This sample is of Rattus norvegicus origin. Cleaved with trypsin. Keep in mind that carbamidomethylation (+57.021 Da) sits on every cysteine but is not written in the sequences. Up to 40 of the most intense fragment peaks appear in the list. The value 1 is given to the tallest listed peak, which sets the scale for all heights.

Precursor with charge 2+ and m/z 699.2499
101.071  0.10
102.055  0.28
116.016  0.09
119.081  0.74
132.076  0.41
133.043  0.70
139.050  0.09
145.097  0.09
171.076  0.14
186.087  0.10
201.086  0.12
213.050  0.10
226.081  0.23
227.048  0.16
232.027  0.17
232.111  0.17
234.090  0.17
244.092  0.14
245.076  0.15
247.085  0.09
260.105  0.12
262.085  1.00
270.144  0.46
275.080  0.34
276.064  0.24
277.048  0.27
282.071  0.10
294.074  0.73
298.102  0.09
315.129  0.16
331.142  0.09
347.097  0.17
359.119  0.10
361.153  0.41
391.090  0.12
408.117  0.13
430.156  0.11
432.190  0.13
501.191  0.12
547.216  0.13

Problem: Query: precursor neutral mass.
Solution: 1396.485 Da, obtained as 2 × (m/z − 1.00728).

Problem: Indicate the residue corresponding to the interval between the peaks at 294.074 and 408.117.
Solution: It works out to 114.043, which fits asparagine (N) (residue mass 114.043).

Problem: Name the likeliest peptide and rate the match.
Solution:
  TCVADENAENCD | 99%

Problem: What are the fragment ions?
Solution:
102.055: imm. E
133.043: imm. C(cam)
234.090: a2
262.085: b2
276.064: y2-H2O
294.074: y2
315.129: int(ENA)
331.142: int(CVA)
359.119: int(DEN)
361.153: b3
391.090: y3-NH3
408.117: y3
430.156: int(ADEN)
432.190: b4
547.216: b5

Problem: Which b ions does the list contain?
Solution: b2, b3, b4 and b5.

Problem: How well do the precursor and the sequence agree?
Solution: We calculate m/z 699.2508, so the error is -1.3 ppm.

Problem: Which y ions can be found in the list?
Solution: y2 and y3.

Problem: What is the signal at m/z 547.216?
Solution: The ion b5 gives the peak at m/z 547.216; it corresponds to the first 5 residues (TCVAD), charge 1+.